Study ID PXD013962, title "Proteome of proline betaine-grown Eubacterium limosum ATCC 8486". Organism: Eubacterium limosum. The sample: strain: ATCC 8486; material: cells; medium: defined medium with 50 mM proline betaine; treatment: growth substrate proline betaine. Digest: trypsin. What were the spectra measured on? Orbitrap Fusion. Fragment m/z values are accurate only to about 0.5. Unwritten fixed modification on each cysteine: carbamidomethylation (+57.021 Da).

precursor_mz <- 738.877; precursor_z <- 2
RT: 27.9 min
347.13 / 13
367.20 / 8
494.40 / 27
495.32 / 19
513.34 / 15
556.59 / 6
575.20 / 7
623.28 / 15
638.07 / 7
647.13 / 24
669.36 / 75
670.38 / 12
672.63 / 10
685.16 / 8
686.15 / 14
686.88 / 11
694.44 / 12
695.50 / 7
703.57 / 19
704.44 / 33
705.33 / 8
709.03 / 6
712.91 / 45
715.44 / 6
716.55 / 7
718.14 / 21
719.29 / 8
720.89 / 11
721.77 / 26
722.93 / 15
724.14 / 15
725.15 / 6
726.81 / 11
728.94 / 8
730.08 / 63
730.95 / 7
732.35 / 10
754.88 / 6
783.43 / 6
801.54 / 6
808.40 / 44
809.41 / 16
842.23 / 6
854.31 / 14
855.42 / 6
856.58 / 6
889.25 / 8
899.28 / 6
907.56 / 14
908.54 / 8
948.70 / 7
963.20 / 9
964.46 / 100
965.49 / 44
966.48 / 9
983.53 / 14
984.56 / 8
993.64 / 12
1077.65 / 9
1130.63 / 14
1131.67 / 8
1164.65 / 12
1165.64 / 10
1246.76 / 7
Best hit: ALQSLGVNAEFN(+0.98)GR
P(correct): 90%
Modifications: deamidation on N12 | Formula: C63H101N19O22 | Bonds covered: 11 of 13 | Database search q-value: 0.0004
Fragment matches:
ion	m/z
y9	964.46
b7	669.36
prec-18^2	730.08
y7	808.40
y9 isotope	965.49
y4	494.40
y12^2	647.13
y13^2	703.57
y7 isotope	809.41
y5	623.28
b5	513.34
b10	983.53
b11	1130.63
y8	907.56
y3	347.13
y11	1164.65
y6 or y13-18^2	694.44
b7 isotope	670.38
y11 isotope	1165.64
y10	1077.65
b11 isotope	1131.67
y8 isotope	908.54
b10 isotope	984.56
b8	783.43